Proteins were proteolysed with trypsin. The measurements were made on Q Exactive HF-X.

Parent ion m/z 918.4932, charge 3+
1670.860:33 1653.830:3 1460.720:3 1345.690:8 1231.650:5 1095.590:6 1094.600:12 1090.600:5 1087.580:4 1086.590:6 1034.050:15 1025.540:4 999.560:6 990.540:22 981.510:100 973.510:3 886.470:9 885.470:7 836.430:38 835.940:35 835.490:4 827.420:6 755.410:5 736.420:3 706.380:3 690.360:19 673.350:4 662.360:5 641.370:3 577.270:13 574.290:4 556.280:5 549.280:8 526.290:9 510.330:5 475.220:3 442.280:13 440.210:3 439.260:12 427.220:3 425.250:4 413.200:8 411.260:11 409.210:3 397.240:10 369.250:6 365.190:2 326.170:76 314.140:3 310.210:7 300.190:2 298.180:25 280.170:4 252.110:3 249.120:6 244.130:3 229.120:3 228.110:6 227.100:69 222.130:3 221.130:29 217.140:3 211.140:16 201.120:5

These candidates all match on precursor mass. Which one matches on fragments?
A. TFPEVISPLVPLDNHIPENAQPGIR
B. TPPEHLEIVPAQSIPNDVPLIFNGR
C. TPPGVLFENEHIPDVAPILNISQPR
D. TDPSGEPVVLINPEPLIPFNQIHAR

A
Counting the matched b and y ions gives 18 for A, 0 for B, 1 for C and 3 for D.

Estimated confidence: near certain, 99%
Ion assignments: 442.28 (y4), 641.37 (y6 +AQ), 755.41 (y7 +N), 981.51 (y9 +PE), 1094.60 (y10 +I), 1231.65 (y11 +H), 1345.69 (y12 +N), 673.35 (y12 2+), 1460.72 (y13 +D), 1670.86 (y15 +PL), 835.94 (y15 2+), 885.47 (y16 2+ +V), 990.54 (y18 2+ +PL), 1034.05 (y19 2+ +S), 1090.60 (y20 2+ +I), 249.12 (b2 +TF), 475.22 (b4 +PE), 574.29 (b5 +V), 425.25 (y4-NH3), 1653.83 (y15-NH3), 827.42 (y15-NH3 2+), 1025.54 (y19-NH3 2+), 556.28 (b5-H2O), 221.13 (a2), 229.12 (int. EV), 252.11 (int. NH), 300.19 (int. VIS), 310.21 (int. PLV), 326.17 (int. PEV), 365.19 (int. NHI), 411.26 (int. ISPL), 440.21 (int. PLDN), 526.29 (int. PEVIS), 577.27 (int. PLDNH), 690.36 (int. PLDNHI)